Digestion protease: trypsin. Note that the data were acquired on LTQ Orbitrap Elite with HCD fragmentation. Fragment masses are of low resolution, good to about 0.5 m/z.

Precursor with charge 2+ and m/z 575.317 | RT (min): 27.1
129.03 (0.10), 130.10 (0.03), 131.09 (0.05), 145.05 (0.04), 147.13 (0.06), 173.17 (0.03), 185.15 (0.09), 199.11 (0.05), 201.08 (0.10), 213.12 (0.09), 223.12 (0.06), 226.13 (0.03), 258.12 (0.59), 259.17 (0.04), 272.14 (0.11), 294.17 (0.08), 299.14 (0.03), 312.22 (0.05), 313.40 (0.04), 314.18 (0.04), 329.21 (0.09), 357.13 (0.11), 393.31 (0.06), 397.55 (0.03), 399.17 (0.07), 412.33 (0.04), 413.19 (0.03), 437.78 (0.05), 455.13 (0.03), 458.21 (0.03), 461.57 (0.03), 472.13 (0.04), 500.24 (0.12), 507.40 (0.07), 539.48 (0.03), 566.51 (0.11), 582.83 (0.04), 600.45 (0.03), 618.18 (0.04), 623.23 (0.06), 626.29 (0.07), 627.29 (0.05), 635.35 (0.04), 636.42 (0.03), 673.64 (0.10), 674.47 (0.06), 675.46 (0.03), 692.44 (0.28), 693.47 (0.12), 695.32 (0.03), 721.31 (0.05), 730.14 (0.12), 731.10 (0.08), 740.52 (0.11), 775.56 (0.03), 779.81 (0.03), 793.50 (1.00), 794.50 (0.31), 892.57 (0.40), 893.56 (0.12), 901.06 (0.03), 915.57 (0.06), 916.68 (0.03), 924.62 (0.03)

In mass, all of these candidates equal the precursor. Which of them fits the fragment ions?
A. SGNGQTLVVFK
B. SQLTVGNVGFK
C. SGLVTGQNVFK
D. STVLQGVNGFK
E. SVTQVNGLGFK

Answer: C

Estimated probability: 99%
Peak identities:
| m/z | ion |
|---|---|
| 145.05 | b2 |
| 147.13 | y1 |
| 258.12 | b3 |
| 294.17 | y2 |
| 329.21 | a4 |
| 357.13 | b4 |
| 393.31 | y3 |
| 507.40 | y4 |
| 566.51 | p-H2O(2+) |
| 626.29 | b7-NH3 |
| 635.35 | y5 |
| 692.44 | y6 |
| 693.47 | y6+i |
| 775.56 | y7-H2O |
| 793.50 | y7 |
| 794.50 | y7+i |
| 892.57 | y8 |
| 893.56 | y8+i |